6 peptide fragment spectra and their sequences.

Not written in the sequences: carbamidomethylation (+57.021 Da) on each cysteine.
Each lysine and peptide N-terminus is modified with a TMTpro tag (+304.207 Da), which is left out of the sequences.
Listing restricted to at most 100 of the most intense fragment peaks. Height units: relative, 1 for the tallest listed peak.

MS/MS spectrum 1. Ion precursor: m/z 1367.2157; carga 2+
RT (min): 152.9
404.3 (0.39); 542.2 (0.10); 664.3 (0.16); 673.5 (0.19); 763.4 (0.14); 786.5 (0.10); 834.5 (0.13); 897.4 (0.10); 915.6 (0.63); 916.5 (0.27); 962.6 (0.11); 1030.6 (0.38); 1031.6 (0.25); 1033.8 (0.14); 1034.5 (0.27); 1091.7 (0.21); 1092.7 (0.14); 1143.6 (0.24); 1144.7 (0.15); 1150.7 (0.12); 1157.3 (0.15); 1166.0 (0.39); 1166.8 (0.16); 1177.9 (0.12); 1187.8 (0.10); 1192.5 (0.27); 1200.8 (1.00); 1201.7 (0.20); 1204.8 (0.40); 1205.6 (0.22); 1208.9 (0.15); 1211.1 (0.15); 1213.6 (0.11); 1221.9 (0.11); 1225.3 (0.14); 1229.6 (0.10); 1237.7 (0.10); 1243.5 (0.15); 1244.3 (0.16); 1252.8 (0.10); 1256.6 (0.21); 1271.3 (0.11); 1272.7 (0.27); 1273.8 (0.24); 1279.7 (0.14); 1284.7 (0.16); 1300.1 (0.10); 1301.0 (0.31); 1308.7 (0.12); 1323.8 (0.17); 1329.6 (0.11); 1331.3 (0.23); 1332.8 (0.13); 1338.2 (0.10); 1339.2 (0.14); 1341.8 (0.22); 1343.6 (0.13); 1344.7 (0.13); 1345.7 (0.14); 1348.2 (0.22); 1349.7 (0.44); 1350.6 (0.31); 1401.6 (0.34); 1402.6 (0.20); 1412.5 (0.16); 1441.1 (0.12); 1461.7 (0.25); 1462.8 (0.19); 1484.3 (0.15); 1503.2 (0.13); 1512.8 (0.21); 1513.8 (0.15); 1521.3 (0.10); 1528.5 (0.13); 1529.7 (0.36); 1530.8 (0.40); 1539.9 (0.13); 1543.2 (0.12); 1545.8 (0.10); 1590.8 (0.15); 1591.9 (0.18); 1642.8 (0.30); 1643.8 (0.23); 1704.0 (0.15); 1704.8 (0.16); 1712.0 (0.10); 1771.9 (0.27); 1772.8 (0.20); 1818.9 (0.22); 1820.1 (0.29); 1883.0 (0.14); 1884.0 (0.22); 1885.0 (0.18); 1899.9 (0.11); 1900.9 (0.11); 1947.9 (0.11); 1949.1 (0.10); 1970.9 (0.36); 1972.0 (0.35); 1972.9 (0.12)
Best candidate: VPYVAQEIQEEIDELLQEQR
Chance of being right: 99%
Alternatives: nothing close
PTMs: only the fixed ones
Precursor mass error: -0.9 ppm
Source protein: Amyloid beta precursor like protein 2 (APLP2, Q06481)
Fragment ions: 404.3 (b1), 664.3 (b3), 673.5 (y5), 763.4 (b4), 786.5 (y6), 834.5 (b5), 915.6 (y7), 916.5 (y7 isotope), 962.6 (b6), 1030.6 (y8), 1031.6 (y8 isotope), 1091.7 (b7), 1092.7 (b7 isotope), 1143.6 (y9), 1144.7 (y9 isotope), 1166.0 (y19^2+), 1187.8 (b8-NH3), 1204.8 (b8), 1205.6 (b8 isotope), 1272.7 (y10), 1273.8 (y10 isotope), 1332.8 (b9), 1401.6 (y11), 1402.6 (y11 isotope), 1461.7 (b10), 1462.8 (b10 isotope), 1529.7 (y12), 1530.8 (y12 isotope), 1590.8 (b11), 1591.9 (b11 isotope), 1642.8 (y13), 1643.8 (y13 isotope), 1704.0 (b12), 1771.9 (y14), 1772.8 (y14 isotope), 1818.9 (b13), 1899.9 (y15), 1900.9 (y15 isotope), 1947.9 (b14), 1970.9 (y16), 1972.0 (y16 isotope)

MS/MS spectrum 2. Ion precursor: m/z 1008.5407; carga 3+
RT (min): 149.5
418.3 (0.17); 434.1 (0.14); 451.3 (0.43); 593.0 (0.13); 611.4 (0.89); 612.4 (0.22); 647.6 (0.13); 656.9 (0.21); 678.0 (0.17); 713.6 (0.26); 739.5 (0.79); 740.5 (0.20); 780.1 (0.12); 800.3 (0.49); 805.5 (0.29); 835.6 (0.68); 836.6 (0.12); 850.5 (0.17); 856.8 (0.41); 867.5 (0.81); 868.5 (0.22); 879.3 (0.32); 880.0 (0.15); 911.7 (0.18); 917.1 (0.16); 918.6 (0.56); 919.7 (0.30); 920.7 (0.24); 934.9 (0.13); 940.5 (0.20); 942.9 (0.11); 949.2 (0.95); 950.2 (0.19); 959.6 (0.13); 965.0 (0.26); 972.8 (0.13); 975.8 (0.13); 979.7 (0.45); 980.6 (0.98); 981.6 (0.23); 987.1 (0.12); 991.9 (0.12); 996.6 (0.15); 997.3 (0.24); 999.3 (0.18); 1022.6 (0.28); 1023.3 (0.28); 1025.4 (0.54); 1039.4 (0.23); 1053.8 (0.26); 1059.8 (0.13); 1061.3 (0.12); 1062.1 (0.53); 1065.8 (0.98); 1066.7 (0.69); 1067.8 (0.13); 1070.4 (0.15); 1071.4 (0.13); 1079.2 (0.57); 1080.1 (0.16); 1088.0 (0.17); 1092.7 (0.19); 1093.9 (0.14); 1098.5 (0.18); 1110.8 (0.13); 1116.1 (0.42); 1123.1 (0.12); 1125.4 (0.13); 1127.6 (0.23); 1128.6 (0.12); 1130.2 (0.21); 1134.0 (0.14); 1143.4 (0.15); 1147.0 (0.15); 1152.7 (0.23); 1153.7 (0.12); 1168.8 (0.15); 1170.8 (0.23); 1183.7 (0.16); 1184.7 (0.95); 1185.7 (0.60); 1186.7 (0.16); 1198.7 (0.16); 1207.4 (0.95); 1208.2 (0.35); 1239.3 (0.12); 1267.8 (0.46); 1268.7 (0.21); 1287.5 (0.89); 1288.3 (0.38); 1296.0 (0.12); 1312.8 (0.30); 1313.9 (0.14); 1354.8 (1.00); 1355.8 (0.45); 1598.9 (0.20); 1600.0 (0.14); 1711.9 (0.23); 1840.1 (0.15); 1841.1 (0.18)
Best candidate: LQQMLFSDSPFLQGFLQQCK
Chance of being right: 99%
Alternatives: nothing close
PTMs: only the fixed ones
Precursor mass error: +3.2 ppm
Source protein: Protein Aster-A (GRAMD1A, Q96CP6)
Fragment ions: 418.3 (b1), 451.3 (y1), 593.0 (y7^2+), 611.4 (y2), 612.4 (y2 isotope), 656.9 (y8^2+), 713.6 (y9^2+), 739.5 (y3), 740.5 (y3 isotope), 800.3 (b11^2+), 805.5 (b4), 835.6 (y11^2+), 850.5 (y4-NH3), 856.8 (b12^2+), 867.5 (y4), 868.5 (y4 isotope), 879.3 (y12^2+), 911.7 (b13-H2O^2+), 918.6 (b5), 919.7 (b5 isotope), 949.2 (b14^2+), 980.6 (y5), 981.6 (y5 isotope), 1022.6 (b15^2+), 1053.8 (y15^2+), 1065.8 (b6), 1066.7 (b6 isotope), 1079.2 (b16^2+), 1127.6 (y6), 1128.6 (y6 isotope), 1143.4 (b17^2+), 1152.7 (b7), 1153.7 (b7 isotope), 1184.7 (y7), 1185.7 (y7 isotope), 1207.4 (b18^2+), 1267.8 (b8), 1268.7 (b8 isotope), 1287.5 (b19^2+), 1312.8 (y8), 1313.9 (y8 isotope), 1354.8 (b9), 1355.8 (b9 isotope), 1598.9 (b11), 1600.0 (b11 isotope), 1711.9 (b12), 1840.1 (b13), 1841.1 (b13 isotope)

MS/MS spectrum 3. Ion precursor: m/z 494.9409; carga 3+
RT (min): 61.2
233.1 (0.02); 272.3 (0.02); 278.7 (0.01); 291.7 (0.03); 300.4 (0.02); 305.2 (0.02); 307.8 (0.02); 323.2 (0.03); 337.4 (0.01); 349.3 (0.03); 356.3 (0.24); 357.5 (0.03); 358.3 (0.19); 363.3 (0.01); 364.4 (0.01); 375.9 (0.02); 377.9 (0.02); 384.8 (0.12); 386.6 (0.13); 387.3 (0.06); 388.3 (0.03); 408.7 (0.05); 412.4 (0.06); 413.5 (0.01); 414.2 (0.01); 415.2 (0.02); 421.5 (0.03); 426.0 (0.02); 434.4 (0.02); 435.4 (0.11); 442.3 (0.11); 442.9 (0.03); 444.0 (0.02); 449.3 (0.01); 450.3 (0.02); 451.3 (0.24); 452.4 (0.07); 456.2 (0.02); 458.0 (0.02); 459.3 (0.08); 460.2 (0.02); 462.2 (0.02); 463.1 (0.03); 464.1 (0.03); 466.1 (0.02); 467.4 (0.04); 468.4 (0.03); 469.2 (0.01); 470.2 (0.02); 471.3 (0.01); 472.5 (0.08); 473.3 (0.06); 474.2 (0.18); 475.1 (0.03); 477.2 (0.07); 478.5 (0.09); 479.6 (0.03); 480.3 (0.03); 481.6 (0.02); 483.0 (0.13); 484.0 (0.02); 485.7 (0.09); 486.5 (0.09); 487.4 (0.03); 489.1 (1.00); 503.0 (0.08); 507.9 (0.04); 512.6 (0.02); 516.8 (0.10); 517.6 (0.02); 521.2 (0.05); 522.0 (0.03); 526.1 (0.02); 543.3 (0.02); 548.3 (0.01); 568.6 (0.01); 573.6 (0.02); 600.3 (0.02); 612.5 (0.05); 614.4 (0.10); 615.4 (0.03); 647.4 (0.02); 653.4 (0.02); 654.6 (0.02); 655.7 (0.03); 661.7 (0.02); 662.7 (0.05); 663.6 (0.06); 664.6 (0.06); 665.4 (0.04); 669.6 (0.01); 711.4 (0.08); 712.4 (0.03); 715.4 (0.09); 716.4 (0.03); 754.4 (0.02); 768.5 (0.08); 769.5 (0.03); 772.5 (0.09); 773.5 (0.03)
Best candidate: HTGDGPYK
Chance of being right: 99%
Alternatives: nothing close
PTMs: only the fixed ones
Precursor mass error: -7.7 ppm
Fragment ions: 356.3 (y3^2+), 358.3 (b4^2+), 384.8 (y4^2+), 386.6 (b5^2+), 435.4 (b6^2+), 442.3 (b1 or y5^2+), 451.3 (y1), 452.4 (y1 isotope), 489.1 (precursor-H2O^3+), 516.8 (b7^2+), 614.4 (y2), 615.4 (y2 isotope), 711.4 (y3), 712.4 (y3 isotope), 715.4 (b4), 716.4 (b4 isotope), 768.5 (y4), 769.5 (y4 isotope), 772.5 (b5), 773.5 (b5 isotope)

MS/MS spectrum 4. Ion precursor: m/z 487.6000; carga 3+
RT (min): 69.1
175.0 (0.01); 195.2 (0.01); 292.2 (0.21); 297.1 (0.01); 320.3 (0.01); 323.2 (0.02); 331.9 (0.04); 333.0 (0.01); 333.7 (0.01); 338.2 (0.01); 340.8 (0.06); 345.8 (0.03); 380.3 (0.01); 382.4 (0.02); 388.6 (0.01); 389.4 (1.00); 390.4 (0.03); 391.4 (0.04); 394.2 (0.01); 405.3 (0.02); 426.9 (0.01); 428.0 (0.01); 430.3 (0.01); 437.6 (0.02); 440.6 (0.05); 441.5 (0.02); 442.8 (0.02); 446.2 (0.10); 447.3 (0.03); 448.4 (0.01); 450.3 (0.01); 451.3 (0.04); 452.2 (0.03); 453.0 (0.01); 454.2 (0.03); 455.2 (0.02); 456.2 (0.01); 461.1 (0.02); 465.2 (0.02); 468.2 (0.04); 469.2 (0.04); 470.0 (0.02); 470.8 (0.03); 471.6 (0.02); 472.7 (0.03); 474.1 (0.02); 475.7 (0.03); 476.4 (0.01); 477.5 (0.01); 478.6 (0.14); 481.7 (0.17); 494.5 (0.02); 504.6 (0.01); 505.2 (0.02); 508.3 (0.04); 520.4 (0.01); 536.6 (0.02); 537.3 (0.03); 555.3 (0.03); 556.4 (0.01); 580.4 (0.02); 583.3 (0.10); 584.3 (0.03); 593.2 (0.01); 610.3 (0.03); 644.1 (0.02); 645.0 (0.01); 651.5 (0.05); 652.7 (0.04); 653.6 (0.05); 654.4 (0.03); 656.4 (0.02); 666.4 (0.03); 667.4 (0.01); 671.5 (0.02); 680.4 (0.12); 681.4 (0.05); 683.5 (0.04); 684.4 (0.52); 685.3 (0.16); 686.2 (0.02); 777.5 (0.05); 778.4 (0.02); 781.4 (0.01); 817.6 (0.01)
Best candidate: YSEPPHGLTR
Chance of being right: 99%
Alternatives: nothing close
PTMs: only the fixed ones
Precursor mass error: +2.6 ppm
Source protein: Ephrin type-A receptor 2 (EPHA2, P29317)
Fragment ions: 292.2 (y5^2+), 340.8 (y6^2+), 389.4 (y3 or y7^2+), 446.2 (y4), 447.3 (y4 isotope), 468.2 (b1), 481.7 (precursor-H2O^3+), 508.3 (b6^2+), 555.3 (b2), 556.4 (b2 isotope), 583.3 (y5), 584.3 (y5 isotope), 656.4 (a3), 666.4 (b3-H2O), 667.4 (b3-H2O isotope), 680.4 (y6), 681.4 (y6 isotope), 684.4 (b3), 685.3 (b3 isotope), 777.5 (y7), 778.4 (y7 isotope)

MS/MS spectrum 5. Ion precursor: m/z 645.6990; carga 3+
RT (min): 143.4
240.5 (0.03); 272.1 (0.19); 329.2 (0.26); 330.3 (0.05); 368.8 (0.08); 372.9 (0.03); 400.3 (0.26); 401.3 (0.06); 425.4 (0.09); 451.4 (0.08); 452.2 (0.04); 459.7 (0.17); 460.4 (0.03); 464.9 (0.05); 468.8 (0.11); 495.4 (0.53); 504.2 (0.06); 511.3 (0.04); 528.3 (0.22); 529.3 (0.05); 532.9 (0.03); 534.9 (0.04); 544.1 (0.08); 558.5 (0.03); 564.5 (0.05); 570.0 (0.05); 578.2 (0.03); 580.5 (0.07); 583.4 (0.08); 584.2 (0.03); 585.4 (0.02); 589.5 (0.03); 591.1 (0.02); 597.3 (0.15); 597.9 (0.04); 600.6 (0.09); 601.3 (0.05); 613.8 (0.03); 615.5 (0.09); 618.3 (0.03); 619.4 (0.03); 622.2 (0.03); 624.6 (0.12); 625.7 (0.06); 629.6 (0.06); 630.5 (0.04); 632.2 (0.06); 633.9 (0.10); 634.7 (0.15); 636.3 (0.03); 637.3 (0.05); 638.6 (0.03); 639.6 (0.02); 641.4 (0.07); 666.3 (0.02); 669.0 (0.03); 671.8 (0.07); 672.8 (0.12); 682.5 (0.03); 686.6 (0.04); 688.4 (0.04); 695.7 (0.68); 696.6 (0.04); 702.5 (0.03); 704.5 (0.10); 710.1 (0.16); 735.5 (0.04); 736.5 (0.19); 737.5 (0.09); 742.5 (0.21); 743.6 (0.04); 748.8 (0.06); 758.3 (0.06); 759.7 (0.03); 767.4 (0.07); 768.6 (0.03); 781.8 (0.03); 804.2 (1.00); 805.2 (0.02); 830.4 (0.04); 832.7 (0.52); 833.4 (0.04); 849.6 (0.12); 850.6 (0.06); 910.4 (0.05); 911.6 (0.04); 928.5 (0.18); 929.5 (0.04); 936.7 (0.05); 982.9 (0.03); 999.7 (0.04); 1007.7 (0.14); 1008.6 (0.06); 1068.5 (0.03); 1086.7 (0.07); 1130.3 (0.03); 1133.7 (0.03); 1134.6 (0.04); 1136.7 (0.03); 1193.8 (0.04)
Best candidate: AFNVISAWTLQAGPR
Chance of being right: 99%
Alternatives: nothing close
PTMs: only the fixed ones
Precursor mass error: +2.7 ppm
Source protein: Metalloreductase STEAP3 (STEAP3, Q658P3)
Fragment ions: 272.1 (y2), 329.2 (y3), 400.3 (y4), 401.3 (y4 isotope), 425.4 (b5^2+), 495.4 (a2), 528.3 (y5), 529.3 (y5 isotope), 544.1 (y10^2+), 597.3 (b8^2+), 600.6 (y11^2+), 637.3 (b3), 641.4 (y6), 695.7 (b10-H2O^2+), 704.5 (b10^2+), 736.5 (b4), 737.5 (b4 isotope), 742.5 (y7), 743.6 (y7 isotope), 804.2 (b12^2+), 832.7 (b13^2+), 849.6 (b5), 850.6 (b5 isotope), 928.5 (y8), 929.5 (y8 isotope), 936.7 (b6), 999.7 (y9), 1007.7 (b7), 1008.6 (b7 isotope), 1086.7 (y10), 1193.8 (b8)

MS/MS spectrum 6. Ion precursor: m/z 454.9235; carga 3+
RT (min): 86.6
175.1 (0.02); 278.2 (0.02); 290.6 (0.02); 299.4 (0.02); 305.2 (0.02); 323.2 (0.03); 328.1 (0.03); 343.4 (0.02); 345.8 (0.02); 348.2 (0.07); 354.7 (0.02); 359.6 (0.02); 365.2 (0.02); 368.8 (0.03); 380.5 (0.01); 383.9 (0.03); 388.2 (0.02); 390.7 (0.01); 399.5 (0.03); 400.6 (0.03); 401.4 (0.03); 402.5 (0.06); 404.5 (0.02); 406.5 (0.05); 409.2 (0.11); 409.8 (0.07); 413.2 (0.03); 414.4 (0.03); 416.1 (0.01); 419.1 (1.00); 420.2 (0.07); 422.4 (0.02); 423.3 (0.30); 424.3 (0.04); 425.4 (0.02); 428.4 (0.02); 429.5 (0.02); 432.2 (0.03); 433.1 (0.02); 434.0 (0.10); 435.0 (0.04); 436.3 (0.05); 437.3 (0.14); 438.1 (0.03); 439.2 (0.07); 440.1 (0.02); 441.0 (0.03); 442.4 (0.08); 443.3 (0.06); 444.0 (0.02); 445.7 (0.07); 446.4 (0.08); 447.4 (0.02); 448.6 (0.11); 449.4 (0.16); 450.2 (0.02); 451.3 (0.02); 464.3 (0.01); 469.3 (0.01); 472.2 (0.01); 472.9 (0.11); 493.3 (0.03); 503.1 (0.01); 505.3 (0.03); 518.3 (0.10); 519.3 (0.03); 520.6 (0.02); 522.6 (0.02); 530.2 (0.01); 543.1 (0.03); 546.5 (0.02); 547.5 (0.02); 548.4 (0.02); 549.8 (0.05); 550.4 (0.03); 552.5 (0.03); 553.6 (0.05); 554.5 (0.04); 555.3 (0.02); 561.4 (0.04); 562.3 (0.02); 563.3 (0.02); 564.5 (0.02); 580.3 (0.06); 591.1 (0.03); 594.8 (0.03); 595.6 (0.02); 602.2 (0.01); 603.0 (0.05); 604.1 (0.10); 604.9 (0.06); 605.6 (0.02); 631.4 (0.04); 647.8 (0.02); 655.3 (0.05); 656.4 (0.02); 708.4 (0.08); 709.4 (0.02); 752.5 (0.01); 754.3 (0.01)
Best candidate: FQQHVPFR
Chance of being right: 95%
Alternatives: nothing close
PTMs: only the fixed ones
Precursor mass error: -3.1 ppm
Source protein: Kinesin-like protein KIF20B (KIF20B, Q96Q89)
Fragment ions: 419.1 (y3), 420.2 (y3 isotope), 423.3 (b4^2+), 472.9 (b5^2+), 518.3 (y4), 519.3 (y4 isotope), 580.3 (b2), 655.3 (y5), 656.4 (y5 isotope), 708.4 (b3), 709.4 (b3 isotope)

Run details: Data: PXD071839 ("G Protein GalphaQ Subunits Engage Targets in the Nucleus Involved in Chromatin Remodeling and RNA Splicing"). The sample originates from Homo sapiens. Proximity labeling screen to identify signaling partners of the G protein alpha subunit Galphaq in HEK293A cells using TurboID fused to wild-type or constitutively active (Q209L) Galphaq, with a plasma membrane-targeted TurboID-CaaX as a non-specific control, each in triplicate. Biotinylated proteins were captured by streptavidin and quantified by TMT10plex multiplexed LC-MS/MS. Biotin labeling (500 µM, 1 h), streptavidin pulldown, on-bead trypsin digestion, TMT10plex labeling, high-pH reversed-phase fractionation into 8 fractions; nano-LC C18 on Orbitrap Fusion with multinotch SPS-MS3; Proteome Discoverer 2.4. Conditions of this sample: strain: HEK293A; material: cells; extract: streptavidin pulldown of biotinylated proteins; multiplexed conditions: Galphaq(Q209L)-TurboID, Galphaq(wild type)-TurboID, TurboID-CaaX control. Digestion of the proteins employed trypsin. Fragment spectra were generated by CID and measured on Orbitrap Fusion. MS2 resolution: low (0.5 m/z tolerance).